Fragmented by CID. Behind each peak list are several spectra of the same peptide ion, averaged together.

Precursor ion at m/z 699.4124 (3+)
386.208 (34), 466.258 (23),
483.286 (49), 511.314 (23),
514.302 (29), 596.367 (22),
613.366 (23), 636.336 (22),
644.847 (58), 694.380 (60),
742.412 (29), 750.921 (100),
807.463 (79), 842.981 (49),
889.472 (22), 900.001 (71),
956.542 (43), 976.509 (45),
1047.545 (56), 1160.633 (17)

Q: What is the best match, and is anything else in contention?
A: ALLNAILVQIASFEVKPNR [99%]

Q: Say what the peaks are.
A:
  386.208 y3
  514.302 y4
  613.366 y5
  742.412 y6
  889.472 y7
  976.509 y8
  1047.545 y9
  1160.633 y10
  644.847 y11++
  694.380 y12++
  750.921 y13++
  807.463 y14++
  842.981 y15++
  900.001 y16++
  956.542 y17++
  483.286 b5
  596.367 b6
  636.336 y11-NH3++
  466.258 b5-NH3

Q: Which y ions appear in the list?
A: y3, y4, y5, y6, y7, y8, y9, y10, y11, y12, y13, y14, y15, y16 and y17.

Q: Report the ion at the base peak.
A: For m/z 750.921, the assignment is y13++: the last 13 residues (LVQIASFEVKPNR), charge 2+.

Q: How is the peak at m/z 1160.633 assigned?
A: Ion y10 is the peak at m/z 1160.633: the last 10 residues (IASFEVKPNR), charge 1+.